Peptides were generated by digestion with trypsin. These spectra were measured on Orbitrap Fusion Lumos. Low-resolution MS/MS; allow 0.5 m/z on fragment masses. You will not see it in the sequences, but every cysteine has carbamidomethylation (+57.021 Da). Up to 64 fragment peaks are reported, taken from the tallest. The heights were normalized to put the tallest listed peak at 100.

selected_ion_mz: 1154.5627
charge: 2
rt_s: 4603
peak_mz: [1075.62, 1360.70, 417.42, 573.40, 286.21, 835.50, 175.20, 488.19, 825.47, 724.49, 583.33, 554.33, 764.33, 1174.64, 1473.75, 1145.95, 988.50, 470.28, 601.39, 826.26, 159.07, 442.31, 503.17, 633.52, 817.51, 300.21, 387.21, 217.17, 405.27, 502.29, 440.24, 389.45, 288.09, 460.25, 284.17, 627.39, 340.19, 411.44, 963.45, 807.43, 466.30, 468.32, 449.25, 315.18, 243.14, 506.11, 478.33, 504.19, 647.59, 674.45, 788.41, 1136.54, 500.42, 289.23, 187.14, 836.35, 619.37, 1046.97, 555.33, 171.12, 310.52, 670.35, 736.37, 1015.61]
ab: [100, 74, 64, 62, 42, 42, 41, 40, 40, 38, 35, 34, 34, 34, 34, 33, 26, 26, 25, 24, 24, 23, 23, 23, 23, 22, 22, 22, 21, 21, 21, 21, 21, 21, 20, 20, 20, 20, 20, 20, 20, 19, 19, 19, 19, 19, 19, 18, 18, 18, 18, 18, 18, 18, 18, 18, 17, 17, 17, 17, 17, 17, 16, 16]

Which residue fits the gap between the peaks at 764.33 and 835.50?
Between the peaks lies a gap of 71.17, matching alanine (A), for which the residue mass is 71.04.

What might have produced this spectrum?
TDVDGLYAIGEVSYTGLHGANR
How sure: firm

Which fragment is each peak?
1075.62: y_10
1360.70: y_13
417.42: y_4
835.50: b_8
175.20: y_1
488.19: b_5
825.47: y_8
724.49: y_7
583.33: b_6-H2O
554.33: y_5
764.33: b_7
1174.64: y_11
1473.75: y_14
1145.95: parent-H2O 2+
988.50: y_9
470.28: b_5-H2O
601.39: b_6
817.51: b_8-H2O
217.17: b_2
288.09: a_3
460.25: a_5
807.43: a_8 or y_8-H2O
289.23: y_2
836.35: b_8 13C
555.33: y_5 13C
736.37: a_7

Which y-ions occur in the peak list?
y1, y2, y4, y5, y7, y8, y9, y10, y11, y13 and y14.

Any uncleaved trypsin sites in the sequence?
No, none.

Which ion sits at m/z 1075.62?
The signal at m/z 1075.62 corresponds to y_10, namely the last 10 residues (SYTGLHGANR), charge 1+.

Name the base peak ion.
m/z 1075.62 = y_10; the last 10 residues (SYTGLHGANR), charge 1+.